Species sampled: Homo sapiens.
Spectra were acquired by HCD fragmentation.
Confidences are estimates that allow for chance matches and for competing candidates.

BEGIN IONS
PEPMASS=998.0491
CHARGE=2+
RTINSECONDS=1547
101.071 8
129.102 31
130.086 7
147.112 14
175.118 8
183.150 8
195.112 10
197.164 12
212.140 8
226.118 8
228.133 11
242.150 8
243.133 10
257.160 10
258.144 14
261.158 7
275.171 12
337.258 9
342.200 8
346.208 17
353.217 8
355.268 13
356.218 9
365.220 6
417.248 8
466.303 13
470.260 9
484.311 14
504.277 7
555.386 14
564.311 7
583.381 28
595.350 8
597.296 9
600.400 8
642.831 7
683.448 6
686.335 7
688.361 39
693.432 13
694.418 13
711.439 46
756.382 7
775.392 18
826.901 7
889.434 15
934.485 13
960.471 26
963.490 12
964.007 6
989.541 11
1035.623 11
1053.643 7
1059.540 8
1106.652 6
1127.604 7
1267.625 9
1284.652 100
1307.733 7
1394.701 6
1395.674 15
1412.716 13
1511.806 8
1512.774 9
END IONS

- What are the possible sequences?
  KLLEVQPQVANSPSSAAQK
ID confidence: almost certain

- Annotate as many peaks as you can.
  y1+ at 147.112, y2+ at 275.171, y3+ at 346.208, y4+ at 417.248, y5+ at 504.277, y7+ at 688.361, y8+ at 775.392, y9+ at 889.434, y10+ at 960.471, y11+ at 1059.540, y13+ at 1284.652, y13++ at 642.831, y14+ at 1412.716, b3+ at 355.268, b4+ at 484.311, b5+ at 583.381, b6+ at 711.439, b9+ at 1035.623, b10+ at 1106.652, b12+ at 1307.733, y1-H2O+ at 129.102, y1-NH3+ at 130.086, y2-H2O+ at 257.160, y2-NH3+ at 258.144, y13-NH3+ at 1267.625, y14-H2O+ at 1394.701, y14-NH3+ at 1395.674, b3-H2O+ at 337.258, b4-H2O+ at 466.303, b6-H2O+ at 693.432, b6-NH3+ at 694.418, a5+ at 555.386, a6+ at 683.448, prec-NH3++ at 989.541, internal QP at 226.118, internal VQ at 228.133, internal LE at 243.133, internal LEV at 342.200, internal LLE at 356.218, internal LEVQ at 470.260, internal PQVANS at 597.296, imm. Q at 101.071

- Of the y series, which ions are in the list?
  y1, y2, y3, y4, y5, y7, y8, y9, y10, y11, y13 and y14.

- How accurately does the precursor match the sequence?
  m/z (calc) = 998.0471; error = +2.0 ppm.

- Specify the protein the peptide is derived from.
  EH domain-binding protein 1 (EHBP1, Q8NDI1), residues 953 to 971.